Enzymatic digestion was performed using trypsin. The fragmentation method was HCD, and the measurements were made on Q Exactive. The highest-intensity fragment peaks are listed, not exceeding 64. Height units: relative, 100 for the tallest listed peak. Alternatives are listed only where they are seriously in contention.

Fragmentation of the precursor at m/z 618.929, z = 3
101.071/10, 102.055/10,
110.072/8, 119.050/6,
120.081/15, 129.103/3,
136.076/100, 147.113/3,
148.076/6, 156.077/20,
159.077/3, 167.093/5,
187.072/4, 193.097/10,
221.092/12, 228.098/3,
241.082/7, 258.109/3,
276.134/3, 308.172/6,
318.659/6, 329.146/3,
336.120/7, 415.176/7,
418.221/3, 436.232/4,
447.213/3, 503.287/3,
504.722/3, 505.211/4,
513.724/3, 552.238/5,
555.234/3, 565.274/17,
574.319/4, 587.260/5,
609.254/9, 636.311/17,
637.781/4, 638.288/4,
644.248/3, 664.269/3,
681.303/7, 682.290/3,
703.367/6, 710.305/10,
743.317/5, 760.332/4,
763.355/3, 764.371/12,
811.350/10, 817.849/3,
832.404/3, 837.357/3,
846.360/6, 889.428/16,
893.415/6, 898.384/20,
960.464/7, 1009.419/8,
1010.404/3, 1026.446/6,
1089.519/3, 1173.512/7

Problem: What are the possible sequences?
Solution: YGDGTSTFQSTTGHC[Carbamidomethyl]VH 0.99

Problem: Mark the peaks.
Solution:
- 156.077: y1+ +H
- 415.176: y3+ +C[Carbamidomethyl]V
- 552.238: y4+ +H
- 609.254: y5+ +G
- 710.305: y6+ +T
- 811.350: y7+ +T
- 898.384: y8+ +S
- 1026.446: y9+ +Q
- 513.724: y9++
- 1173.512: y10+ +F
- 587.260: y10++
- 637.781: y11++ +T
- 681.303: y12++ +S
- 760.332: y14++ +GT
- 817.849: y15++ +D
- 846.360: y16++ +G
- 221.092: b2+ +YG
- 336.120: b3+ +D
- 1009.419: y9-NH3+
- 504.722: y9-H2O++
- 505.211: y9-NH3++
- 837.357: y16-H2O++
- 193.097: a2+
- 159.077: internal GT
- 276.134: internal FQ
- 101.071: imm(Q)
- 110.072: imm(H)
- 120.081: imm(F)
- 136.076: imm(Y)
- 638.288: y11++ M+1

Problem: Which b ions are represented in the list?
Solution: b2 and b3.